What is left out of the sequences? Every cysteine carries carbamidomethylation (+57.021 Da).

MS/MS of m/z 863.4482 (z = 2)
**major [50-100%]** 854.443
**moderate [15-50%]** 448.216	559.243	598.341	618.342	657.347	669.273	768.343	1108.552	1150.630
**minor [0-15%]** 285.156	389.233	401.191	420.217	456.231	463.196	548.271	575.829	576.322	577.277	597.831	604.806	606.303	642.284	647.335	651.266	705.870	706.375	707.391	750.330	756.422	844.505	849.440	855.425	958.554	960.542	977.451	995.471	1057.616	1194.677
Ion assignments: 389.233: y3 +LEK; 618.342: y5 +TQ; 844.505: y7 +LI; 958.554: y8 +N; 1057.616: y9 +V; 1194.677: y10 +H; 597.831: y10++; 705.870: y12++ +TD; 669.273: b6; 768.343: b7 +V; 995.471: b9 +NL; 1108.552: b10 +I; 651.266: b6-H2O; 750.330: b7-H2O; 977.451: b9-H2O; 854.443: p-H2O++; 706.375: y12++ iso1
Putative peptide: ESVTDHVNLITQLEK (confidence 99%)
Modified residues: none
Precursor mass error: -7.3 ppm
Matched intensity: 53%
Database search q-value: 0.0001
Residues the ladder does not order: E1-V3, T4-D5, T11-Q12, L13-K15

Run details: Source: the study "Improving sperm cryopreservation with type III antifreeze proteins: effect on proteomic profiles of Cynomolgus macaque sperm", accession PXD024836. Experimental condition: organism: Macaca fascicularis; material: sperm. Proteins were proteolysed with trypsin. The mass spectrometer used for acquisition was timsTOF Pro.